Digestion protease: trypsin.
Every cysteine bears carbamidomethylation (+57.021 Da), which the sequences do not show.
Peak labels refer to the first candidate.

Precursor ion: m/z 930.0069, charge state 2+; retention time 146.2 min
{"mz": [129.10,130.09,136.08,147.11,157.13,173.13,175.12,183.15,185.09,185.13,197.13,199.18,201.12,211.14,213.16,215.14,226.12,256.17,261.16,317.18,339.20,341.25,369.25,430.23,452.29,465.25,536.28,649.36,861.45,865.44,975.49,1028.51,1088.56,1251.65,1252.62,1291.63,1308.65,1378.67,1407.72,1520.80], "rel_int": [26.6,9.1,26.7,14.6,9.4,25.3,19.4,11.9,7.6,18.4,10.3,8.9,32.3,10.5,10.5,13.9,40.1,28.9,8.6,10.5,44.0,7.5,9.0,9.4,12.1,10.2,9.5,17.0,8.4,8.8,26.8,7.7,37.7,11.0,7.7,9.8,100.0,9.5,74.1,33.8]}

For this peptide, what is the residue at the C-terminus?
R (arginine).

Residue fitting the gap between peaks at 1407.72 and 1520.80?
Here the gap is 113.08, a match for leucine or isoleucine (L/I) with its residue mass of 113.08.

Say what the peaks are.
mz,ion
136.08,Y immonium
175.12,y1
183.15,a2
211.14,b2
213.16,IV internal
226.12,PQ internal
339.20,b3
452.29,b4
536.28,y10-NH3²⁺
861.45,y8
975.49,y9
1088.56,y10
1251.65,y11
1291.63,y12-NH3
1308.65,y12
1407.72,y13
1520.80,y14

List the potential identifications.
- LPQIVGYLNSQTAELGR 99%

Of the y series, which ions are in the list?
y1, y8, y9, y10, y11, y12, y13 and y14.